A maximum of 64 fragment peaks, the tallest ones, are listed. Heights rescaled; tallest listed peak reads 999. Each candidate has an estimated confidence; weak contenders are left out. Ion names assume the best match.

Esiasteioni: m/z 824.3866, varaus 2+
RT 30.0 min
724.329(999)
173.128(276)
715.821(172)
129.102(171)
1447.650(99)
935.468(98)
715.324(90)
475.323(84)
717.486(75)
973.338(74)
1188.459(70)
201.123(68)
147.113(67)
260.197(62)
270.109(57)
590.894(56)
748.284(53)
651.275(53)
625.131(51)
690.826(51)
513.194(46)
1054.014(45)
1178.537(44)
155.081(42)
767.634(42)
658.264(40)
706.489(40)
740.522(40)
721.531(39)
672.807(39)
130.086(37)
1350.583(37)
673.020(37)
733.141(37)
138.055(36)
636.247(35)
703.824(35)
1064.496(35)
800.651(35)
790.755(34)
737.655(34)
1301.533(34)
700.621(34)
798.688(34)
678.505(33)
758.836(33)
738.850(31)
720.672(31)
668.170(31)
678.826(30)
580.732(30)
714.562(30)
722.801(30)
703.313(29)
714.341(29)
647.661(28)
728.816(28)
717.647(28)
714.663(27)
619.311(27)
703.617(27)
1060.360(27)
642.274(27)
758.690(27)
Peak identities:
ion	m/z
y1-H2O	129.10
y1-NH3	130.09
y1	147.11
PG internal	155.08
a2	173.13
b2	201.12
y2	260.20
PGD internal	270.11
y4	475.32
PGDNE internal	513.19
y13-H2O(2+)	715.32
y13-NH3(2+)	715.82
y13(2+)	724.33
y8	935.47
y13	1447.65
Ranking:
1. TVPGDNESEEDSKIK [99%]
PTMs: none | Monoisotopic mass: 1646.7635 Da | Mass error: -3.0 ppm | Explained intensity: 56% | Bonds covered: 5 of 14 | Source protein: Disintegrin and metalloproteinase domain-containing protein 7 (ADAM7, Q9H2U9) | Location: 179-193 | Taxon: Homo sapiens

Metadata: Sample source (organism): Homo sapiens. The sample: material: ejaculated spermatozoa. Digestion protease: trypsin. The spectra were recorded with HCD fragmentation.